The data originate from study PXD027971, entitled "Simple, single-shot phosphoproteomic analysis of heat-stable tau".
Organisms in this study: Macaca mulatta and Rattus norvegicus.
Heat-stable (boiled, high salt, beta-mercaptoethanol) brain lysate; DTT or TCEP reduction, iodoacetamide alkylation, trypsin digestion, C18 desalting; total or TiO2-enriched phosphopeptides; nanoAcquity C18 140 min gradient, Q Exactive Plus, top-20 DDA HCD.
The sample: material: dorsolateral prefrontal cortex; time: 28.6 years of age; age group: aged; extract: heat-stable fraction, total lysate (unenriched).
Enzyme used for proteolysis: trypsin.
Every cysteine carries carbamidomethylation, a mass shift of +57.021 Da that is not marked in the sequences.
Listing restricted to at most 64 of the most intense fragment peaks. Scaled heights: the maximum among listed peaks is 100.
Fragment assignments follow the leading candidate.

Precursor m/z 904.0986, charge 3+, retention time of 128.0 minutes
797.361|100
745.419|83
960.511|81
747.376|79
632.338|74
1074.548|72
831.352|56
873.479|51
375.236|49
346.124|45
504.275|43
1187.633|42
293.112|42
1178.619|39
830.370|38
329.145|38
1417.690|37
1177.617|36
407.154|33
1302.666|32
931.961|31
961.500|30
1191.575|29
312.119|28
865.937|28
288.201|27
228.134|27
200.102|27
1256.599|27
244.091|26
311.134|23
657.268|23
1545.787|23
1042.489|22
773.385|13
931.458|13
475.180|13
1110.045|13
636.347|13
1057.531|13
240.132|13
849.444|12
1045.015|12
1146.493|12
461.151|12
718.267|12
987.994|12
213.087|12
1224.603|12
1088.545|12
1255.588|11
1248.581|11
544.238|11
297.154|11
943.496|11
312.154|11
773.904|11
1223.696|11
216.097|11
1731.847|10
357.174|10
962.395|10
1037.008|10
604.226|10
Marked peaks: 200.10 is b2; 216.10 is int SQ; 228.13 is int NL; 244.09 is int EN; 288.20 is y2; 293.11 is int EY; 311.13 is b3-18; 312.12 is b3-17; 329.15 is b3; 357.17 is int ENL; 375.24 is y3; 407.15 is int YEN; 475.18 is b4-17; 504.28 is y4; 604.23 is b5-17; 632.34 is y5; 718.27 is b6-17; 745.42 is y6; 773.39 is y13^2+; 830.37 is b7-18; 831.35 is b7-17; 865.94 is y15^2+; 873.48 is y7; 931.46 is y16^2+; 931.96 is y16^2+ 13C; 943.50 is y8-17; 960.51 is y8; 962.40 is b8-17; 987.99 is y17^2+; 1045.02 is y18^2+; 1057.53 is y9-17; 1074.55 is y9; 1146.49 is b10-18; 1187.63 is y10; 1255.59 is y21^2+; 1302.67 is y11; 1417.69 is y12; 1545.79 is y13
Suggested sequence: QAEYENLMGQKDDLNSQLQESLR isolated at M+1 (0.90)
Mods: none
Elemental formula: C112H181N33O43S
Intensity explained: 66%
Bonds covered: 18 of 22
Neutral mass: 2709.274 Da (M+1 peak)